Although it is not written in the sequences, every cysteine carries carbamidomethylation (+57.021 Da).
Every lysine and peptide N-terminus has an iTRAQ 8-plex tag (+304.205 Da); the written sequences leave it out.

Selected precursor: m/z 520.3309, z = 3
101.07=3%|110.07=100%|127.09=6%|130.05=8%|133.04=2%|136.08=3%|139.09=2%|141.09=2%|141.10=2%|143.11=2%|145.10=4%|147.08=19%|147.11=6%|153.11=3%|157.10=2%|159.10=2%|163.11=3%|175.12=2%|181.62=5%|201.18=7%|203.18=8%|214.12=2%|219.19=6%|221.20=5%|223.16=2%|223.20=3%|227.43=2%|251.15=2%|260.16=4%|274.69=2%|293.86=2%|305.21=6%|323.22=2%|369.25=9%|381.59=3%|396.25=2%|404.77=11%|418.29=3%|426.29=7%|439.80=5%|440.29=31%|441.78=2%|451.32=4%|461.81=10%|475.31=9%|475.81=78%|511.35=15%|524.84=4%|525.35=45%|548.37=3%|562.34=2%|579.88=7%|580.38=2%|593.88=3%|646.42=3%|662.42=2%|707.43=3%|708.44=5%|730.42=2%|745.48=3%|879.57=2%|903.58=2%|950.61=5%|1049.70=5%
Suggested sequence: KAAAVHLLQ
Est. probability: 99%
Modified residues: only the fixed ones
Monoisotopic mass: 1557.9816 Da
Intensity explained: 65%
Bonds covered: 8 of 8
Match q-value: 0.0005
Observed mass: 1557.971 Da
Order not fixed by the main ion series: none
Peak identities: 101.07 imm Q, 110.07 imm H, 130.05 y1-NH3, 147.08 y1, 214.12 AAA internal, 251.15 y7 3+, 260.16 y2, 305.21 whole tag, 369.25 b1 2+, 404.77 b2 2+, 440.29 b3 2+, 475.81 b4 2+, 525.35 b5 2+, 593.88 b6 2+, 879.57 b3, 950.61 b4, 1049.70 b5

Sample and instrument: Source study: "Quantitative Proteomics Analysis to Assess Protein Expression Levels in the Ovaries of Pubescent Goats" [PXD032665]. The sample originates from Capra hircus. Recorded for this sample: strain: Anhui white goat; material: ovary; itraq mix: prepubertal and pubertal ovaries. Digestion enzyme: trypsin. For these measurements the instrument was Q Exactive HF.